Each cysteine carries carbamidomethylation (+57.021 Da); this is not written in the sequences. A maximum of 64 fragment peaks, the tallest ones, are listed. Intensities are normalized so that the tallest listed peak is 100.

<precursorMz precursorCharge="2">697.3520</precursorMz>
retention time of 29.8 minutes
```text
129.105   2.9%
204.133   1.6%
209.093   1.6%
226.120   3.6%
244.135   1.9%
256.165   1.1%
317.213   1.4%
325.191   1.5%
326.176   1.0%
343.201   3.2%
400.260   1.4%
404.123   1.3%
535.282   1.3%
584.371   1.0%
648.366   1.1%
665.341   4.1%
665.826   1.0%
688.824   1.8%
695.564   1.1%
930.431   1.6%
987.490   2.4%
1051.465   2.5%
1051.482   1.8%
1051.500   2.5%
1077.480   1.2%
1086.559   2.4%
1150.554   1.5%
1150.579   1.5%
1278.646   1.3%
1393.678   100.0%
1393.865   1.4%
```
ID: DKVCNELAM[Oxidation]LGK - good, 90%
Chemical formula: C57H100N16O20S2; Mass error: +11.0 ppm; Explained intensity: 87%; Cleavages seen: 8 of 11; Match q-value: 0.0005; Species: Mus musculus; Precursor neutral mass: 1392.689 Da; Residues whose order the peaks leave open: C4-E6, G11-K12
Fragment ions: 1393.678: precursor, 665.341: precursor-CH4SO(2+), 226.120: b2-H2O, 343.201: b3, 1051.500: y9, 1086.559: y10-CH4SO, 987.490: y9-CH4SO, 688.824: precursor-NH3(2+), 930.431: b8, 204.133: y2, 325.191: b3-H2O, 1150.554: y10, 317.213: y3, 1278.646: y11, 535.282: y5, 1077.480: b9, 648.366: y6, 326.176: b3-NH3, 584.371: y6-CH4SO

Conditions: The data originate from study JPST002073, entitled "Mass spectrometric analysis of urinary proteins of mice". organism=Mus musculus. Proteins were proteolysed with trypsin. Acquired on TripleTOF 5600.